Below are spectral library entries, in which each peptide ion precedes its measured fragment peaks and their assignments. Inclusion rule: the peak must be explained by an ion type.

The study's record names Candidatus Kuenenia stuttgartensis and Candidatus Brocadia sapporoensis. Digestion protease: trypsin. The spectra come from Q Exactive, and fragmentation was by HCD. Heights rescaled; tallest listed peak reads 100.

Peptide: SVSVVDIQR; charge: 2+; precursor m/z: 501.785
72.082 = 23 = imm. V
84.045 = 2 = imm. Q-NH3
86.097 = 27 = imm. L/I
88.040 = 2 = imm. D
101.072 = 2 = imm. Q
112.087 = 1 = imm. R-NH3
158.093 = 1 = y_1-NH3
159.113 = 100 = a_2
169.098 = 1 = b_2-H2O
175.120 = 11 = y_1
187.108 = 31 = b_2
242.151 = 1 = int IQ
256.130 = 11 = b_3-H2O
274.141 = 5 = b_3
286.151 = 4 = y_2-NH3
303.180 = 2 = y_2
355.199 = 3 = b_4-H2O
399.232 = 1 = y_3-NH3
401.204 = 2 = int SVVD
416.263 = 16 = y_3
514.266 = 1 = y_4-NH3
531.291 = 9 = y_4
630.360 = 19 = y_5
729.428 = 5 = y_6
816.460 = 28 = y_7
ID confidence: high, 99%

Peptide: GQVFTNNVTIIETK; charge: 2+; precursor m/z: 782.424
120.082 = 34 = imm. F
129.103 = 39 = y_1-H2O
130.087 = 15 = y_1-NH3
147.113 = 21 = y_1
158.093 = 7 = a_2
169.061 = 26 = b_2-NH3
186.088 = 100 = b_2
248.162 = 20 = y_2
285.158 = 20 = b_3
359.196 = 12 = y_3-H2O
375.205 = 4 = int QVF
377.203 = 8 = y_3
429.212 = 5 = int TNNV
490.289 = 17 = y_4
603.378 = 5 = y_5
704.426 = 13 = y_6
803.492 = 4 = y_7
917.526 = 5 = y_8
1031.576 = 6 = y_9
1132.627 = 10 = y_10
1279.690 = 5 = y_11
ID confidence: high, 99%